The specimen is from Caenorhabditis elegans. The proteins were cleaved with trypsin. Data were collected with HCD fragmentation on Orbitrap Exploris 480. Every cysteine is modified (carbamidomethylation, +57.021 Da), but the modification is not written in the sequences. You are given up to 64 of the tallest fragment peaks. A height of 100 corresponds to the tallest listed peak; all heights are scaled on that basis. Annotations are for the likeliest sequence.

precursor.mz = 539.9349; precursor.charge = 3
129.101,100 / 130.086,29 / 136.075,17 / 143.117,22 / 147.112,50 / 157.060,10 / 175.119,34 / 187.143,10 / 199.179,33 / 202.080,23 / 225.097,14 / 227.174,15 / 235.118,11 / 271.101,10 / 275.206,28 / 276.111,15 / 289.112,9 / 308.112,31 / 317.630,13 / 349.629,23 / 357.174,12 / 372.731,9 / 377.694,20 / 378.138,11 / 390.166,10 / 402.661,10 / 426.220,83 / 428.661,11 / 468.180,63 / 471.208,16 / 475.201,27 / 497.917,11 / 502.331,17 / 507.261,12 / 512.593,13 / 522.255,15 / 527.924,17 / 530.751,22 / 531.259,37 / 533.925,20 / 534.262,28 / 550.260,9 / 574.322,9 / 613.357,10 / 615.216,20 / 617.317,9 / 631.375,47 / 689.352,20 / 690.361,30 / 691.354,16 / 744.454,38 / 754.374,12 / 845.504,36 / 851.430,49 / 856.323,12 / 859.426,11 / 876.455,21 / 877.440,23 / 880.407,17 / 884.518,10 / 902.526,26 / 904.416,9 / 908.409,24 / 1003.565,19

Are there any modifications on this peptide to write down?
Yes: oxidation on M5.

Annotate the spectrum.
y1 +K: 147.112
y2 +K: 275.206
y4 +NI: 502.331
y5 +E: 631.375
y6 +I: 744.454
y6++: 372.731
y7 +T: 845.504
y8 +G: 902.526
y9 +T: 1003.565
b2 +HS: 225.097
b4 +NE: 468.180
b5 +M(+15.99): 615.216
b5++: 308.112
y1-H2O: 129.101
y1-NH3: 130.086
y5-H2O: 613.357
y8-H2O: 884.518
b6-H2O++: 349.629
b7-H2O++: 378.138
b8-H2O: 856.323
b8-H2O++: 428.661
precursor-H2O+++: 533.925
precursor-NH3+++: 534.262
int(IEN): 357.174

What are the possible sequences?
HSNEM(+15.99)TGTIENIKK (firm)

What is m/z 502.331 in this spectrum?
That peak, m/z 502.331, is y4: the last 4 residues (NIKK), charge 1+.